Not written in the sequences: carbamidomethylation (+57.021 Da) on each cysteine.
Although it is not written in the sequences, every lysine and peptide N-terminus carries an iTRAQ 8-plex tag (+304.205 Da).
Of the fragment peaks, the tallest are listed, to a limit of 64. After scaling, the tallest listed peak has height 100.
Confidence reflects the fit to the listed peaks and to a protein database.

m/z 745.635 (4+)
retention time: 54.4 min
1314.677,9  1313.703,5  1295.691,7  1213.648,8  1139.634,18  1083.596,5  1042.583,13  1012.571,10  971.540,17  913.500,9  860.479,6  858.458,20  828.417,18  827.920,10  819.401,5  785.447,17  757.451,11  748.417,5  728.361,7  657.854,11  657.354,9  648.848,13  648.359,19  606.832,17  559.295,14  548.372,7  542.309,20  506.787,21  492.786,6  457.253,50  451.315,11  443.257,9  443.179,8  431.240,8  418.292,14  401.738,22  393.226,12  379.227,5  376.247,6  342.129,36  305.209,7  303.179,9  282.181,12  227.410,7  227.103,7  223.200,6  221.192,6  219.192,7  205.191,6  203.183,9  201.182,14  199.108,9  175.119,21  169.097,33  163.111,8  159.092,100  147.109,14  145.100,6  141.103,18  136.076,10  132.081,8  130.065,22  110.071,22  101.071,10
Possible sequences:
* LTEHQVAETPEDWPALIWQQQR, probability 0.99
PTMs: only the fixed ones
Chemical formula: C127[13C]7H203N36[15N]O40
Monoisotopic mass: 2978.5193 Da
Backbone bonds with an ion: 16 of 21
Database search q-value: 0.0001
Protein match: Enhancer of mRNA-decapping protein 4 (EDC4, A0A452EYW2)
Protein positions: 932-953
Precursor neutral mass: 2978.511 Da
Fragment assignments:
- 101.071: immonium Q
- 110.071: immonium H
- 141.103: int. PA-CO
- 159.092: immonium W
- 169.097: int. PA
- 175.119: y1
- 199.108: int. TP
- 227.103: int. PE
- 282.181: int. PAL
- 303.179: y2
- 342.129: int. PED
- 393.226: b4++
- 418.292: b1
- 431.240: y3
- 443.179: int. TPED
- 457.253: b5++
- 506.787: b6++
- 542.309: b7++
- 559.295: y4
- 606.832: b8++
- 648.359: b9-H2O++
- 648.848: b9-NH3++
- 657.354: b9++
- 657.854: b9++ M+1
- 728.361: y5-NH3
- 757.451: a4
- 785.447: b4
- 819.401: b12-NH3++
- 827.920: b12++
- 828.417: b12++ M+1
- 858.458: y6
- 913.500: b5
- 971.540: y7
- 1012.571: b6
- 1042.583: y8
- 1083.596: b7
- 1139.634: y9
- 1295.691: b9-H2O
- 1313.703: b9

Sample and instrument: organism=Capra hircus. Conditions of this sample: strain: Anhui white goat; material: ovary; itraq mix: prepubertal and pubertal ovaries. Peptides were produced with trypsin as the protease. Instrument: Q Exactive HF.